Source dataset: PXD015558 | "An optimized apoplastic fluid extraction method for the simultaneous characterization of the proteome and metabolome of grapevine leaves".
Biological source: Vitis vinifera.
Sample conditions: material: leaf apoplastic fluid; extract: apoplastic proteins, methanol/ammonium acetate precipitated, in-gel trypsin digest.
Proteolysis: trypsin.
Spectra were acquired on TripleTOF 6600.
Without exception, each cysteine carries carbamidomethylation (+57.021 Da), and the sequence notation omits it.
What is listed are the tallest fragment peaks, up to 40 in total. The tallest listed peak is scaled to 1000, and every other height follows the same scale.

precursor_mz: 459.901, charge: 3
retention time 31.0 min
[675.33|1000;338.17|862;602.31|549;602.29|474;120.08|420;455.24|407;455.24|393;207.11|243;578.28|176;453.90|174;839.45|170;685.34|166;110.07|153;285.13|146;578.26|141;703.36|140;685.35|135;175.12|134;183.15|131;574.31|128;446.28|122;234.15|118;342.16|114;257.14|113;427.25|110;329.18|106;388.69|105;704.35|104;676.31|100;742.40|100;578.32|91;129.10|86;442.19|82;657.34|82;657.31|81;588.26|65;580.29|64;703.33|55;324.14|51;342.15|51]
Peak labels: 234.15 is y2 | 578.28 is y5 | 675.33 is y6 | 338.17 is y6++ | 388.69 is y7++ | 285.13 is b2 | 342.16 is b3 | 455.24 is b4 | 602.31 is b5 | 703.36 is b6 | 129.10 is y1-H2O | 657.31 is y6-H2O | 324.14 is b3-H2O | 685.34 is b6-H2O | 257.14 is a2 | 427.25 is a4 | 574.31 is a5 | 453.90 is precursor-H2O+++ | 442.19 is int. PSQE | 110.07 is immonium H | 120.08 is immonium F | 704.35 is b6 M+1
Putative peptide: HFGLFTPSQESK
Conf.: secure, 99%
Other candidates: none in contention
Molecular formula: C63H92N16O19 | Calculated monoisotopic mass: 1376.6725 Da | Bond coverage: 7 of 11 | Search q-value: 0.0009 | Precursor neutral mass: 1376.681 Da